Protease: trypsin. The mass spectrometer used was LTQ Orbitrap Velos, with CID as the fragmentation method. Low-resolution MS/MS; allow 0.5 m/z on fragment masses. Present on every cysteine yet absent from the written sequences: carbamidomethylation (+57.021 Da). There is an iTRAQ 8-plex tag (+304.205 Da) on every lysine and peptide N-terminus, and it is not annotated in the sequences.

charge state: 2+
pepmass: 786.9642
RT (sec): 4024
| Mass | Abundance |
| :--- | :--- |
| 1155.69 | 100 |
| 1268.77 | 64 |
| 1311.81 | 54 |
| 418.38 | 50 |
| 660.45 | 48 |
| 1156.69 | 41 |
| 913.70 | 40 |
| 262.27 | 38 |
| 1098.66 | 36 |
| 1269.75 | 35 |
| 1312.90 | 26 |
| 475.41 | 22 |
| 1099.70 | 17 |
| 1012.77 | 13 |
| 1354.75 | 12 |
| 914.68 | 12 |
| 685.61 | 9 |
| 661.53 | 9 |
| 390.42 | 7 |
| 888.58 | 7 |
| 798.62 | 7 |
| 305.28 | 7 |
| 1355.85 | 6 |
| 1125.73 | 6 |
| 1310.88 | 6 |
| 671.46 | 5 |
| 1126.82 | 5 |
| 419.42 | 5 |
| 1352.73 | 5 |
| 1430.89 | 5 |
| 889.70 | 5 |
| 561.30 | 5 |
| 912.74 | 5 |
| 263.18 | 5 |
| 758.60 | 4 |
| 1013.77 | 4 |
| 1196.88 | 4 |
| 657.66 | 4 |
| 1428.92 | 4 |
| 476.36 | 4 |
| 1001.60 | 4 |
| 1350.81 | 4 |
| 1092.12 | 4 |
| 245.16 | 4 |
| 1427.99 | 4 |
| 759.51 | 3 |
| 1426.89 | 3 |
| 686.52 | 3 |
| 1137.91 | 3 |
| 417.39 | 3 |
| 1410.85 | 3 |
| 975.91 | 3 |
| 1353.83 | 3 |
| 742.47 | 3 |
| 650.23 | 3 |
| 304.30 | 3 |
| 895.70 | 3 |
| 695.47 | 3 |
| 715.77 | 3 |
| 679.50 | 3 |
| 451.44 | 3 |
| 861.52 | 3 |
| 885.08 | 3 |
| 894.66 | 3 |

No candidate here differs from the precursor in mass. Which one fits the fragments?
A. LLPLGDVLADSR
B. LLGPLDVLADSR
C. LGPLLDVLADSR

C; LGPLLDVLADSR. How many b and y ions match? 11 for A, 13 for B and 16 for C.

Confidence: very strong, 99%
Peak labels:
245.16	y2-NH3
262.27	y2
390.42	a1
418.38	b1
419.42	b1 isotope
475.41	b2
476.36	b2 isotope
561.30	y5
657.66	a4
660.45	y6
661.53	y6 isotope
685.61	b4
686.52	b4 isotope
798.62	b5
888.58	y8
889.70	y8 isotope
895.70	b6-H2O
913.70	b6
914.68	b6 isotope
1001.60	y9
1012.77	b7
1013.77	b7 isotope
1098.66	y10
1099.70	y10 isotope
1125.73	b8
1155.69	y11
1156.69	y11 isotope
1196.88	b9
1311.81	b10
1312.90	b10 isotope